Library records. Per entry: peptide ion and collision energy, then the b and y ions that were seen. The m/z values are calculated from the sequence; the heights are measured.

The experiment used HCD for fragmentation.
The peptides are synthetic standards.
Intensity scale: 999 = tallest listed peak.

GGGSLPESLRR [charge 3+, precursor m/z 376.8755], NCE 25
pk 115.050 120 = b2
pk 172.072 30 = b3
pk 175.119 30 = y1
pk 259.104 20 = b4
pk 266.172 40 = y4(2+)
pk 330.693 10 = y5(2+)
pk 379.219 999 = y6(2+)
pk 435.761 240 = y7(2+)
pk 479.277 290 = y8(2+)
pk 507.788 659 = y9(2+)
pk 531.336 10 = y4
pk 536.299 30 = y10(2+)
pk 757.432 20 = y6

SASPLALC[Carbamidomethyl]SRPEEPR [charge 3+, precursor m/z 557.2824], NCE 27
pk 159.076 271 = b2
pk 246.108 146 = b3
pk 272.172 229 = y2
pk 401.214 21 = y3
pk 435.725 31 = y7(2+)
pk 515.740 104 = y8(2+)
pk 522.269 10 = b10(2+)
pk 572.282 260 = y9(2+)
pk 607.801 645 = y10(2+)
pk 627.310 31 = y5
pk 664.343 385 = y11(2+)
pk 712.869 999 = y12(2+)
pk 756.385 510 = y13(2+)
pk 791.904 21 = y14(2+)

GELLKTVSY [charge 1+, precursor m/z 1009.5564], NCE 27
pk 187.071 60 = b2
pk 300.155 999 = b3
pk 413.239 619 = b4
pk 541.334 220 = b5
pk 597.324 460 = y5
pk 642.382 779 = b6
pk 710.408 90 = y6
pk 741.451 719 = b7
pk 823.492 90 = y7
pk 828.483 410 = b8

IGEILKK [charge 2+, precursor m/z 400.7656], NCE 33
pk 147.113 250 = y1
pk 171.113 160 = b2
pk 275.208 310 = y2
pk 300.155 569 = b3
pk 344.224 50 = y6(2+)
pk 388.292 190 = y3
pk 413.239 120 = b4
pk 501.376 140 = y4
pk 630.419 100 = y5
pk 687.440 999 = y6

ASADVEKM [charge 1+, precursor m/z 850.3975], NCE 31
pk 159.076 160 = b2
pk 230.114 40 = b3
pk 278.153 769 = y2
pk 345.140 999 = b4
pk 407.196 430 = y3
pk 444.209 440 = b5
pk 506.264 200 = y4
pk 573.251 280 = b6
pk 621.291 110 = y5
pk 692.328 100 = y6
pk 701.346 90 = b7
pk 779.360 60 = y7

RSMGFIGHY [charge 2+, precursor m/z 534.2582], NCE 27
pk 182.081 130 = y1
pk 319.140 250 = y2
pk 375.181 30 = b3
pk 376.162 180 = y3
pk 432.202 20 = b4
pk 443.721 809 = b8(2+)
pk 489.246 50 = y4
pk 579.271 130 = b5
pk 692.355 240 = b6
pk 749.376 999 = b7
pk 886.435 70 = b8
pk 911.408 20 = y8

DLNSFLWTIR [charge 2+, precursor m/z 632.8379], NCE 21
pk 175.119 180 = y1
pk 229.118 490 = b2
pk 288.203 170 = y2
pk 343.161 240 = b3
pk 389.251 490 = y3
pk 430.193 270 = b4
pk 518.782 370 = y8(2+)
pk 575.330 889 = y4
pk 577.262 160 = b5
pk 688.414 999 = y5
pk 690.346 230 = b6
pk 835.482 480 = y6
pk 876.425 80 = b7
pk 922.515 619 = y7
pk 977.473 20 = b8
pk 1036.557 759 = y8
pk 1090.557 20 = b9

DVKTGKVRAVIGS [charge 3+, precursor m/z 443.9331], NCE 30
pk 106.050 869 = y1
pk 163.071 529 = y2
pk 215.103 80 = b2
pk 276.155 60 = y3
pk 415.266 60 = y8(2+)
pk 442.769 40 = b8(2+)
pk 478.288 170 = b9(2+)
pk 494.301 50 = y10(2+)
pk 527.822 999 = b10(2+)
pk 558.348 180 = y11(2+)
pk 584.364 440 = b11(2+)
pk 602.362 40 = y6
pk 612.875 280 = b12(2+)
pk 629.362 30 = b6
pk 701.430 50 = y7
pk 1054.637 50 = b10

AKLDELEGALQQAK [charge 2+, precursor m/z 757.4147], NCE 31
pk 147.113 160 = y1
pk 200.139 899 = b2
pk 218.150 240 = y2
pk 313.223 380 = b3
pk 346.208 280 = y3
pk 428.250 310 = b4
pk 464.243 10 = b9(2+)
pk 474.267 300 = y4
pk 520.785 20 = b10(2+)
pk 557.293 210 = b5
pk 584.814 30 = b11(2+)
pk 587.351 310 = y5
pk 648.843 30 = b12(2+)
pk 658.388 150 = y6
pk 670.377 210 = b6
pk 684.362 30 = b13(2+)
pk 715.410 999 = y7
pk 721.896 320 = y13(2+)
pk 799.420 180 = b7
pk 844.452 859 = y8
pk 856.441 90 = b8
pk 927.478 220 = b9
pk 957.536 619 = y9
pk 1040.562 190 = b10
pk 1086.579 440 = y10
pk 1168.621 160 = b11
pk 1201.606 769 = y11
pk 1296.679 80 = b12
pk 1314.690 769 = y12
pk 1367.717 40 = b13

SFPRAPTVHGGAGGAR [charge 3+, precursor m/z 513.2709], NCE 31
pk 175.119 50 = y1
pk 235.108 40 = b2
pk 341.673 629 = y8(2+)
pk 360.199 60 = y4
pk 391.207 20 = y9(2+)
pk 431.236 30 = y5
pk 488.262 220 = b4
pk 497.267 130 = b9(2+)
pk 525.776 90 = y12(2+)
pk 545.279 999 = y7
pk 554.288 40 = b11(2+)
pk 559.299 10 = b5
pk 646.828 30 = b14(2+)
pk 652.353 410 = y14(2+)
pk 682.338 190 = y8
pk 757.399 160 = b7
pk 856.468 500 = b8

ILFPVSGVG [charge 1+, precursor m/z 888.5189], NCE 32
pk 175.108 60 = y2
pk 227.175 360 = b2
pk 319.161 180 = y4
pk 374.244 100 = b3
pk 471.297 90 = b4
pk 515.282 999 = y6
pk 570.365 30 = b5
pk 662.351 320 = y7
pk 714.419 40 = b7
pk 813.487 20 = b8

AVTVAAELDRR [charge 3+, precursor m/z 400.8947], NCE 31
pk 166.114 70 = y2(2+)
pk 171.113 170 = b2
pk 175.119 290 = y1
pk 272.160 70 = b3
pk 280.169 50 = y4(2+)
pk 331.220 190 = y2
pk 344.690 20 = y5(2+)
pk 380.209 70 = y6(2+)
pk 415.728 350 = y7(2+)
pk 465.262 210 = y8(2+)
pk 515.786 999 = y9(2+)
pk 559.331 30 = y4
pk 565.320 50 = y10(2+)
pk 688.374 50 = y5
pk 830.448 40 = y7